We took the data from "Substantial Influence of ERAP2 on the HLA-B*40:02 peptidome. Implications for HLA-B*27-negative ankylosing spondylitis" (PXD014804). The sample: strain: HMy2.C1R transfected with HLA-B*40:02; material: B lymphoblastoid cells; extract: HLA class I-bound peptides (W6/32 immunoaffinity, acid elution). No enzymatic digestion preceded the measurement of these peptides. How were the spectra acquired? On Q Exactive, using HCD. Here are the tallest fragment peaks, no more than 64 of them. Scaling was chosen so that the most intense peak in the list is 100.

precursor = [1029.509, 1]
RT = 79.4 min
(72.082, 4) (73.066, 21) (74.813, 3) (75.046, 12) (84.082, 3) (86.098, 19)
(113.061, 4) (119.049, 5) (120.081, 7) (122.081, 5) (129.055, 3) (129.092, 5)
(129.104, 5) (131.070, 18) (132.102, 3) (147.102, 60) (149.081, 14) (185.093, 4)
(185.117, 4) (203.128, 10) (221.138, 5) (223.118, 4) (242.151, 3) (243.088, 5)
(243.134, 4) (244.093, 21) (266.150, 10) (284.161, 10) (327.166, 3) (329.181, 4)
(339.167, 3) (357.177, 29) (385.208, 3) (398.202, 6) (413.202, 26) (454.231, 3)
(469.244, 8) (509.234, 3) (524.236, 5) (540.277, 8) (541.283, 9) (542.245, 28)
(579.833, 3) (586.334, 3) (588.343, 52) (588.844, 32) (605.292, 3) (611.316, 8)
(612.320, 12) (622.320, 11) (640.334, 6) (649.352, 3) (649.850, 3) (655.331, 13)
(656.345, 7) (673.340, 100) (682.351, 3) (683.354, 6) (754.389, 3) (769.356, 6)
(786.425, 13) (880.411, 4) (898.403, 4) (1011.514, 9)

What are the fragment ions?
132.102 y1; 673.340 y6; 786.425 y7; 244.093 b2; 357.177 b3; 454.231 b4; 640.334 b6; 243.134 y2-18; 655.331 y6-18; 524.236 b5-17; 622.320 b6-18; 880.411 b8-18; 329.181 a3; 266.150 internal-PSV-18; 284.161 internal-PSV; 413.202 internal-PSVE; 542.245 internal-PSVEE; 72.082 immonium V; 86.098 immonium L/I

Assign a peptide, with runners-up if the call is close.
NELPSVEEL 99%

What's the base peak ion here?
mz=673.340; ion=y6; description=the last 6 residues (PSVEEL), charge 1+